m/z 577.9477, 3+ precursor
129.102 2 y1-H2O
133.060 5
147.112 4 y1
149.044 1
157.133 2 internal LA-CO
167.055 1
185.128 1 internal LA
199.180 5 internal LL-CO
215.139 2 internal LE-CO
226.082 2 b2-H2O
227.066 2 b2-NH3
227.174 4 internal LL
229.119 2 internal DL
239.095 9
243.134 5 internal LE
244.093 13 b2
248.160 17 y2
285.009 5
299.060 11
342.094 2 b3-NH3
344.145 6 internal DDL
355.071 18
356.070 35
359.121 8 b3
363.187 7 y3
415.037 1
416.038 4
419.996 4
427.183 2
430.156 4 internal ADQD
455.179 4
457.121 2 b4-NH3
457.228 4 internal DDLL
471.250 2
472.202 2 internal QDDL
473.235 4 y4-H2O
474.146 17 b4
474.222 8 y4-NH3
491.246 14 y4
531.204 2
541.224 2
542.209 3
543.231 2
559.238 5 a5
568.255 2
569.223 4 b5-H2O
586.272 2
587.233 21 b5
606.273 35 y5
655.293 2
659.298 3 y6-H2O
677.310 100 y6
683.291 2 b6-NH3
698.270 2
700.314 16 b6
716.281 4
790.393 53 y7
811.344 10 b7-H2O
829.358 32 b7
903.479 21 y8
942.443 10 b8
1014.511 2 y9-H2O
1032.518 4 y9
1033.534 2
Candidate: DQDDLLELLADQDTK
Certainty: very high
Could also be: none found
Chemical formula: C72H118N18O31 | Calculated mass: 1730.8210 Da | Explained intensity: 79% | Bonds covered: 13 of 14 | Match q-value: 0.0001 | Protein match: General vesicular transport factor p115 (LOC113503674, A0A7E5WLG2) | Position in protein: 773-787 | Observed mass: 1730.821 Da | Order not fixed by the main ion series: D1-Q2

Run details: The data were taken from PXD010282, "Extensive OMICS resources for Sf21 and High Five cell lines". Species in the dataset: Spodoptera frugiperda and Trichoplusia ni. Recorded for this sample: strain: High Five; material: cells; extract: tryptic peptides, high pH reversed-phase prefractionated; method: MaxQuant Andromeda peak list, HCD FTMS. Digestion: trypsin. Peaks come from MaxQuant's processed lists, in which most multiply charged fragments are given as 1+.